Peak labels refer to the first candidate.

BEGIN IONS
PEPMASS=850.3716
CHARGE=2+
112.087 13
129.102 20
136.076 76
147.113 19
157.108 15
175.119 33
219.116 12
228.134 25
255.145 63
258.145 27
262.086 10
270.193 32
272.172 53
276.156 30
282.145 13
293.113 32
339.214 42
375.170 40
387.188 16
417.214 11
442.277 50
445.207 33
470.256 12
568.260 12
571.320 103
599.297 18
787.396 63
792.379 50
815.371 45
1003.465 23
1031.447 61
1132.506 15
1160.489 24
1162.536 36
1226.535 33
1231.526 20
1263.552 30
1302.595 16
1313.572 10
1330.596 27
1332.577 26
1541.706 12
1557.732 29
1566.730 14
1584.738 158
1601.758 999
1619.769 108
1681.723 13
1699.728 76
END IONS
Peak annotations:
* 175.119 = y1 +R
* 272.172 = y2 +P
* 442.277 = y4 +AV
* 571.320 = y5 +E
* 787.396 = y7 +TD
* 1003.465 = y9 +TD
* 1132.506 = y10 +E
* 1263.552 = y11 +M
* 270.193 = b2 +RL
* 157.108 = y1-H2O
* 255.145 = y2-NH3
* 1332.577 = y12-H3PO4
* 339.214 = b3-H3PO4
* 470.256 = b4-H3PO4
* 599.297 = b5-H3PO4
* 815.371 = b7-H3PO4
* 1031.447 = b9-H3PO4
* 1160.489 = b10-H3PO4
* 1231.526 = b11-H3PO4
* 1330.596 = b12-H3PO4
* 1699.728 = precursor
* 112.087 = immonium R-NH3
Top hit: RLS(ph)METDTDEAVPR (confidence 0.99)
Chemical formula: C65H111N20O29PS
Monoisotopic mass: 1698.7284 Da
Matched intensity: 31%
Order not shown by the fragments: R1-L2, T6-D7, T8-D9, A11-V12

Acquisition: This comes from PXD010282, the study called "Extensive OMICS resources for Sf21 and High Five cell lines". Organisms in this study: Spodoptera frugiperda and Trichoplusia ni. The peptides result from digestion with trypsin. The software merged each recognised isotope cluster into one peak at charge 1.